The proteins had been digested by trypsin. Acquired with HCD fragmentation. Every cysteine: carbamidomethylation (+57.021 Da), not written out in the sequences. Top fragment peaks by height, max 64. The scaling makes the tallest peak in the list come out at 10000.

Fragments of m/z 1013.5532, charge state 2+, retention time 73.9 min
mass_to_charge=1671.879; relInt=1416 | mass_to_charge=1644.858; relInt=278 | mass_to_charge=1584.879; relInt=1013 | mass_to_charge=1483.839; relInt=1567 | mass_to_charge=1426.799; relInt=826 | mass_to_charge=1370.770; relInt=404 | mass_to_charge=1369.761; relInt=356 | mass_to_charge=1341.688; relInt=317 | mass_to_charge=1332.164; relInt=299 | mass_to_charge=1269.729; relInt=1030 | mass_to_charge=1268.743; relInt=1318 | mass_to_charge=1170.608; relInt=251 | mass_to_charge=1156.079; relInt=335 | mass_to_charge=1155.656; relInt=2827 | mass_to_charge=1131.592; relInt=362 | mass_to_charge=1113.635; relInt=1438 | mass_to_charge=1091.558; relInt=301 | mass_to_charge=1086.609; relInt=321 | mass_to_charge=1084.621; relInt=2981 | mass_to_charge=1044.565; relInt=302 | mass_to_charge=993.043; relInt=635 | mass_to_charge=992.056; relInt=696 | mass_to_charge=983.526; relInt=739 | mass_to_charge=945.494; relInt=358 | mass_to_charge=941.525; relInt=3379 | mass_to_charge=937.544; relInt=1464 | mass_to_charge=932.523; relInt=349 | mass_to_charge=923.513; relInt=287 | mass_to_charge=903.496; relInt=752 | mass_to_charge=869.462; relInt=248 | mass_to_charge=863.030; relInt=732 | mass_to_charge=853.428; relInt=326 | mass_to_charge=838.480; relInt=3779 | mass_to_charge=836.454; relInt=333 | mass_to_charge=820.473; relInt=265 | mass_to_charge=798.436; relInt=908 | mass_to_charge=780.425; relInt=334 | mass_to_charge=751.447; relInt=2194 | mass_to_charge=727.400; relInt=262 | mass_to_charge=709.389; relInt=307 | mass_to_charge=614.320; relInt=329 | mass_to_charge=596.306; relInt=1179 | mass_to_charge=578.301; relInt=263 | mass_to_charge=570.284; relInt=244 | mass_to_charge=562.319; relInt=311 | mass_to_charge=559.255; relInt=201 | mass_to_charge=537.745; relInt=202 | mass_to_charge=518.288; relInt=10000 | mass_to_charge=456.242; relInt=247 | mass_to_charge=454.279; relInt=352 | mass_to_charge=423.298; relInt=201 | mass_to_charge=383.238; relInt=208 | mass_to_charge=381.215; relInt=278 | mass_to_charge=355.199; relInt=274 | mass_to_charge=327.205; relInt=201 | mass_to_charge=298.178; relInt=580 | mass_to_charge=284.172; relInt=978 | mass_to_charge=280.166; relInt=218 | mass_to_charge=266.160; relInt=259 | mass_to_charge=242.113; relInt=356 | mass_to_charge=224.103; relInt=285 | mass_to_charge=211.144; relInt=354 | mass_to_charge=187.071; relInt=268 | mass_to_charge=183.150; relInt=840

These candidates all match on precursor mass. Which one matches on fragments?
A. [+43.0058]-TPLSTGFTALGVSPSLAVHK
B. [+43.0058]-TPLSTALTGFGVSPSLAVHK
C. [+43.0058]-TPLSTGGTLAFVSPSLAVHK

Option C, [+43.0058]-TPLSTGGTLAFVSPSLAVHK. b and y ions matched: 14 for A, 15 for B and 18 for C.

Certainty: 99%
Interpreted peaks: int PL-CO 183.150, int PL 211.144, b2-H2O 224.103, b2 242.113, y2-H2O 266.160, int PLS-H2O 280.166, y2 284.172, int PLS 298.178, a3 327.205, b3 355.199, y3 383.238, y4 454.279, int PLSTG 456.242, y7 751.447, y8-H2O 820.473, y17^2 836.454, y8 838.480, b9-H2O 853.428, y19-H2O^2 932.523, y9 937.544, y19^2 941.525, y10 1084.621, y11 1155.656, b12-H2O 1170.608, y12 1268.743, y13 1369.761, y13 iso1 1370.770, y14 1426.799, y15 1483.839, y16 1584.879, y17 1671.879